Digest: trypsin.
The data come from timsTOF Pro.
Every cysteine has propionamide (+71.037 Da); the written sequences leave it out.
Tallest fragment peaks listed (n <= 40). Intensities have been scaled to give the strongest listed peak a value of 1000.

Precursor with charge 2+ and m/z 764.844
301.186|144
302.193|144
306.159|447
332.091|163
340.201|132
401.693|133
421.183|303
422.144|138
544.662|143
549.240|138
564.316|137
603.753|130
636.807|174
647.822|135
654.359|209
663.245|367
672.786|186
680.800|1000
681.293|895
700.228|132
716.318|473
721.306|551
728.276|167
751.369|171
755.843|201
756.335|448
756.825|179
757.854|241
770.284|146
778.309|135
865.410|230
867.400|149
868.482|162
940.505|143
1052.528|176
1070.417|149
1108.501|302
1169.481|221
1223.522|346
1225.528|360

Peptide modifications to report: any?
Negative.

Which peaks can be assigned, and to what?
mz,ion
680.800,y11^2
716.318,y12^2
756.335,prec-NH3^2
306.159,b3
1223.522,y10
421.183,b4
1108.501,y9
1169.481,b10
755.843,prec-H2O^2
751.369,y6
1070.417,b9
549.240,b5
778.309,b7
603.753,y10-NH3^2

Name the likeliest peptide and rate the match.
PAHDQNDYEVGQR
Estimated probability: 0.99

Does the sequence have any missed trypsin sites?
The peptide contains none.

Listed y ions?
y6, y9, y10, y11 and y12.

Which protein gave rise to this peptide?
Valine--tRNA ligase (VARS1, P26640), residues 594 to 606.

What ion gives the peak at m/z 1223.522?
Peak m/z 1223.522 -> y10: the last 10 residues (DQNDYEVGQR), charge 1+.